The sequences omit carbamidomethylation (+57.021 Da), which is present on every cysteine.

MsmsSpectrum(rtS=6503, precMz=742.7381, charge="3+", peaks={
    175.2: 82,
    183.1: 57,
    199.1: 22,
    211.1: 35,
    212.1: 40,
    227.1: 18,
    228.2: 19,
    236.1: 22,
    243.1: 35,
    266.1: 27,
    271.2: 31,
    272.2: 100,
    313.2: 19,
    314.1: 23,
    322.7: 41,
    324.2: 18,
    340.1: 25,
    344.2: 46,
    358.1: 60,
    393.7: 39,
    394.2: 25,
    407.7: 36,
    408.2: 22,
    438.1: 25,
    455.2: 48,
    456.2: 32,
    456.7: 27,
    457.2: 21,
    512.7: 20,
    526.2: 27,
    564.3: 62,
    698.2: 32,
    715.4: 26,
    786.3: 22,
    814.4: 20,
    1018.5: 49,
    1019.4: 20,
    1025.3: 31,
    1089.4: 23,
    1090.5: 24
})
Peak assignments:
mz,ion
175.2,y1 +R
564.3,y4 +IYL
340.1,y5^2+ +D
1018.5,y8 +PNQ
1089.4,y9 +A
313.2,b2 +RR
272.2,b4^2+ +DD
322.7,b5^2+ +T
715.4,b6 +A
358.1,b6^2+
814.4,b7 +V
407.7,b7^2+
456.7,b8^2+ +P
512.7,b9^2+ +L
526.2,b4-NH3
786.3,a7
1019.4,y8 M+1
Assignment: RRDDTAVPLLAPNQDIYLR
Certainty: secure, 99%
Modified residues: none
Formula: C97H160N30O30
Monoisotopic mass: 2225.1917 Da
Backbone bonds with an ion: 12 of 18
Protein: Protein HemX (hemX, P09127)
Residues: 262-280
Organism: Escherichia coli
Stretches of unproven order: P12-Q14, I16-L18

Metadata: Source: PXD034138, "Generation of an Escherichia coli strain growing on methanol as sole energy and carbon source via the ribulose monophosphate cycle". The analysed material came from Escherichia coli. The sample: material: cells. The peptides come from proteins digested with trypsin. Instrument used: Orbitrap Fusion Lumos. Fragments were measured at unit resolution, so match them within 0.5 m/z.